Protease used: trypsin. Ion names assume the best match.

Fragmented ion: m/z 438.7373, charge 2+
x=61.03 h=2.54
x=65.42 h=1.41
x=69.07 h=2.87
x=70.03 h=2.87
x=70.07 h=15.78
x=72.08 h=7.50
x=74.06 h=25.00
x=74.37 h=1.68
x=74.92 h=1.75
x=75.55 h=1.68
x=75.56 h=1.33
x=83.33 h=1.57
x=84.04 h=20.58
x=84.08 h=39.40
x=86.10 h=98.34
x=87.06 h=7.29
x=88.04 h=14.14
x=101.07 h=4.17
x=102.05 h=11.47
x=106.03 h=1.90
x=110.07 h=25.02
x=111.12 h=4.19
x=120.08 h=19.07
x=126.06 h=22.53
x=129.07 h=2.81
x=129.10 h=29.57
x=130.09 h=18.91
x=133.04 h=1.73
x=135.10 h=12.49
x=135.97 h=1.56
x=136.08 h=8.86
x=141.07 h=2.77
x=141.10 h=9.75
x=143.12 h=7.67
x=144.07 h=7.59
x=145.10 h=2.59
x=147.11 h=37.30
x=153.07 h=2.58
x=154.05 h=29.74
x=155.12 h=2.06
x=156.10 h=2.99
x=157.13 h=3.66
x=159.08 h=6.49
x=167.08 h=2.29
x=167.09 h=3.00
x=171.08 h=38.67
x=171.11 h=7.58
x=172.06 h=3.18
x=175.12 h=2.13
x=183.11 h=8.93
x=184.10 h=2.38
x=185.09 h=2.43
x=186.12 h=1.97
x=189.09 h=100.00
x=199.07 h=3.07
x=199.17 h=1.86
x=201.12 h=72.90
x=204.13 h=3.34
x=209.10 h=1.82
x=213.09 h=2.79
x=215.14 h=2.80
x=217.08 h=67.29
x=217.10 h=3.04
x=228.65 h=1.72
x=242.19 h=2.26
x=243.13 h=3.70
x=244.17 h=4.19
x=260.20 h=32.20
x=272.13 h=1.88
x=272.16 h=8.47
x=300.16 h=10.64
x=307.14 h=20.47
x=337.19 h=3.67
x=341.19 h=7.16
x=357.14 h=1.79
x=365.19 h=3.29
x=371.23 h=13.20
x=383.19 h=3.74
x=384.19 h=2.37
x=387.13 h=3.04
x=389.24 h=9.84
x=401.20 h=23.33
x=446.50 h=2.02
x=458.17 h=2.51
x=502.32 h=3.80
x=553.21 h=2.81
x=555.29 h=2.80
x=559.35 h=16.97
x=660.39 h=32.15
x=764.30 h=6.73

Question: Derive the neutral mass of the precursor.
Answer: Taking the proton mass 1.00728 off the m/z and then multiplying by 2 gives 875.460 Da.

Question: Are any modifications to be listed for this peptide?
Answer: No, there is none to report.

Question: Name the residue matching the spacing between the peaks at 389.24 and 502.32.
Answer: That is a gap of 113.08, so it matches leucine or isoleucine (L/I) (residue mass 113.08).

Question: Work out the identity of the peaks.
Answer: 147.11 [y1]; 260.20 [y2]; 389.24 [y3]; 502.32 [y4]; 559.35 [y5]; 660.39 [y6]; 217.08 [b2]; 129.10 [y1-H2O]; 130.09 [y1-NH3]; 242.19 [y2-H2O]; 371.23 [y3-H2O]; 199.07 [b2-H2O]; 357.14 [b4-H2O]; 189.09 [a2]; 141.07 [int(TG-H2O)]; 143.12 [int(GI-CO)]; 159.08 [int(TG)]; 171.11 [int(GI)]; 215.14 [int(IE-CO)]; 243.13 [int(IE)]; 272.16 [int(TGI)]; 300.16 [int(GIE)]; 401.20 [int(ETGI)]; 74.06 [immonium T]; 84.04 [immonium E-H2O]; 84.08 [immonium K-NH3]; 86.10 [immonium L/I]; 102.05 [immonium E]

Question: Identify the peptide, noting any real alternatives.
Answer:
1) SETGIEIK (99%)